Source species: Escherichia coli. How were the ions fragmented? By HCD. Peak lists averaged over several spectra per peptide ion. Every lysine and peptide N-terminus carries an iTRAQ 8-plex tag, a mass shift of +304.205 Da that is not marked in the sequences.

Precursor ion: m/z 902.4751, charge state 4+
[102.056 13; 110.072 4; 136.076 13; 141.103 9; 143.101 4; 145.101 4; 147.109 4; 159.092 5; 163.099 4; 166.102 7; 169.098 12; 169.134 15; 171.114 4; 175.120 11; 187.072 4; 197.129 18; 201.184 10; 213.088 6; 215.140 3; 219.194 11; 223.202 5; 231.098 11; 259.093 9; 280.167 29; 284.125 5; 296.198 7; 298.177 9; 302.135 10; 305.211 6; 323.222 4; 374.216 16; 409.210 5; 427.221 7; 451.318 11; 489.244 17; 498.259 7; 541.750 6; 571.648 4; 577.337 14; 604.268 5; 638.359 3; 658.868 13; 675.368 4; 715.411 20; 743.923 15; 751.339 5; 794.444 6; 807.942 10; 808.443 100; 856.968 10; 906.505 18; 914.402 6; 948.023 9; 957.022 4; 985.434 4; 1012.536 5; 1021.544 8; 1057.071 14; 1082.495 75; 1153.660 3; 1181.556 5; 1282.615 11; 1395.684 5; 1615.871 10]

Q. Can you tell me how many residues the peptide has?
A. Number of residues: 27.

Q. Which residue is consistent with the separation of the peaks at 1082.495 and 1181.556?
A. The gap comes to 99.061. The residue that fits is valine (V), residue mass 99.068.

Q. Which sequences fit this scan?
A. KTAEDYLGEPVTEAVITVPAYFN[Deamidated]DAQR (prob. 99%)

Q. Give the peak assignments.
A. 102.06 is Imm-E, 136.08 is Imm-Y, 141.10 is internal-PA-CO, 169.10 is internal-PA, 169.13 is internal-PV-CO, 171.11 is internal-LG, 175.12 is y(1), 187.07 is internal-GE, 197.13 is internal-PV, 213.09 is internal-TE-H2O, 215.14 is internal-IT, 231.10 is internal-TE, 280.17 is internal-PVT-H2O, 284.13 is internal-GEP, 298.18 is internal-PVT, 302.14 is internal-TAE, 305.21 is cleaved tag, 374.22 is y(3), 427.22 is internal-EPVT, 489.24 is y(4), 498.26 is internal-PVTEA, 541.75 is y(9)^2, 577.34 is b(5)^2, 604.27 is y(5), 658.87 is b(6)^2, 715.41 is b(7)^2, 743.92 is b(8)^2, 751.34 is y(6), 808.44 is b(9)^2, 856.97 is b(10)^2, 906.51 is b(11)^2, 914.40 is y(7), 948.02 is b(12)-H2O^2, 957.02 is b(12)^2, 985.43 is y(8), 1012.54 is b(13)-H2O^2, 1021.54 is b(13)^2, 1057.07 is b(14)^2, 1082.50 is y(9), 1153.66 is b(5), 1181.56 is y(10), 1282.62 is y(11), 1395.68 is y(12), 1615.87 is b(9)

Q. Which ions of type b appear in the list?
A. b5, b6, b7, b8, b9, b10, b11, b12, b13 and b14.